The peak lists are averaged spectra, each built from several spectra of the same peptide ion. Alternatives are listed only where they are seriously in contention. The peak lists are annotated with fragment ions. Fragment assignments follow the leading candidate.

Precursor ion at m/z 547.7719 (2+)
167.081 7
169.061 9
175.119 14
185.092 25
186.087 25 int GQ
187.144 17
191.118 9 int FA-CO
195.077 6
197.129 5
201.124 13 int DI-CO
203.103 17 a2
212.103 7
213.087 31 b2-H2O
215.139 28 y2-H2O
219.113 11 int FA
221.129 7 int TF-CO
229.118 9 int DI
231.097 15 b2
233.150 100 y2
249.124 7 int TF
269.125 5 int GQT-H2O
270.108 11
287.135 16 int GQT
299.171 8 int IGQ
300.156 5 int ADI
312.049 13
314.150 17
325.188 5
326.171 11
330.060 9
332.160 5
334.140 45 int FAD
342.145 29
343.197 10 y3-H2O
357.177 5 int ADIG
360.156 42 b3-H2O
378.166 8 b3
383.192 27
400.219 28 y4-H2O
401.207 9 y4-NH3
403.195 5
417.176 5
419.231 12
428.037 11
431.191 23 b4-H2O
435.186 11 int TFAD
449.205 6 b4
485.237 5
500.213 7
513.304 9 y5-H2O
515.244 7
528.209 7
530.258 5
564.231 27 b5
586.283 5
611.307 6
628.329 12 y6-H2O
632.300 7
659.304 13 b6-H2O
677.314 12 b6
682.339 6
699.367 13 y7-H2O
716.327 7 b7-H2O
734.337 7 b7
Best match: ETFADIGQTL
Confidence in the match: 0.99
Modified residues: none
Chemical formula: C48H75N11O18
Backbone bonds with an ion: 7 of 9
Organism: Escherichia coli
Order not fixed by the main ion series: E1-T2, T9-L10

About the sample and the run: The sample comes from Escherichia coli. The spectra were recorded with HCD fragmentation.